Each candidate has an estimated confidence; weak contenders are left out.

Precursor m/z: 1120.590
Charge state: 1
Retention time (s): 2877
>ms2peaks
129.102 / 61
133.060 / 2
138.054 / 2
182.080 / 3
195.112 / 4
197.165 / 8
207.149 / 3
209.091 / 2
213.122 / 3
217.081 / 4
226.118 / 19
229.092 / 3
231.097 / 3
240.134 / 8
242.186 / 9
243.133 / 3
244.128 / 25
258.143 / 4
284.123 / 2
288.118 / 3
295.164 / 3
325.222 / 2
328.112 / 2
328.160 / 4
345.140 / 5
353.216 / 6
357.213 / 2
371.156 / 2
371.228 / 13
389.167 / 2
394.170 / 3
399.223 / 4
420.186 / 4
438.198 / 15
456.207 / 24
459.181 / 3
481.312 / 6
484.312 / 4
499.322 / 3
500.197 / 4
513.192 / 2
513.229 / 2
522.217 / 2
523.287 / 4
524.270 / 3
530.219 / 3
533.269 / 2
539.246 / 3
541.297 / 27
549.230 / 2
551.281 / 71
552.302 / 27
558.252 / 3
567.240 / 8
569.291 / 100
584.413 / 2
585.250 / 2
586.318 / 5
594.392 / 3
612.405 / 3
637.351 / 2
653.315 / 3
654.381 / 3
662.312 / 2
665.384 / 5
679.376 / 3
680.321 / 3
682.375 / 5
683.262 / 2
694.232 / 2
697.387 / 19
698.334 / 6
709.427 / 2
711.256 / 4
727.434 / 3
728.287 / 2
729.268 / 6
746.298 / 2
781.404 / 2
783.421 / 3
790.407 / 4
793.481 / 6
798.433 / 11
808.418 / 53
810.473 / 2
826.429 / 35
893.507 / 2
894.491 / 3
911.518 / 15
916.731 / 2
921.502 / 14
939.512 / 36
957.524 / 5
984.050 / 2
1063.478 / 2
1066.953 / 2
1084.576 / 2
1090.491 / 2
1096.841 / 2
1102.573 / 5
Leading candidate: (-17.03)-QTDKLKELY (prob. 99%)
Mods: cyclisation to pyroglutamate on the N-terminus; Backbone bonds with an ion: 6 of 8; Protein match: Signal recognition particle subunit SRP72 (SRP72, O76094); Position in protein: 107-115; Protein's organism: Homo sapiens; Measured neutral mass: 1119.583 Da; Order taken from the database: Q1-D3
Identified fragments: y(1) 182.080 | internal-TD 217.081 | internal-KE-H2O 240.134 | internal-KL 242.186 | internal-EL 243.133 | internal-DK 244.128 | internal-KE 258.143 | y(2) 295.164 | b(3) 328.112 | internal-LKE-H2O 353.216 | internal-DKL 357.213 | internal-LKE 371.228 | b(4)-H2O 438.198 | b(4) 456.207 | internal-LKEL 484.312 | internal-KLKE 499.322 | a(5) 541.297 | b(5)-H2O 551.281 | y(4) 552.302 | b(5) 569.291 | y(5) 665.384 | b(6)-H2O 679.376 | b(6) 697.387 | y(6) 793.481 | a(7) 798.433 | b(7)-H2O 808.418 | b(7) 826.429 | a(8) 911.518 | b(8)-H2O 921.502 | b(8) 939.512 | precursor-H2O 1102.573

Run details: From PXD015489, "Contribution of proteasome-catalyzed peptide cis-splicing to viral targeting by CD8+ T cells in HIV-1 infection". Taxon: Homo sapiens. Sample conditions: strain: C8166; material: T cell line cells; treatment: uninfected; extract: HLA class I-bound peptides (W6/32 immunoprecipitation). Protease treatment was omitted before the peptides were measured. Analysis was carried out on Orbitrap Fusion Lumos.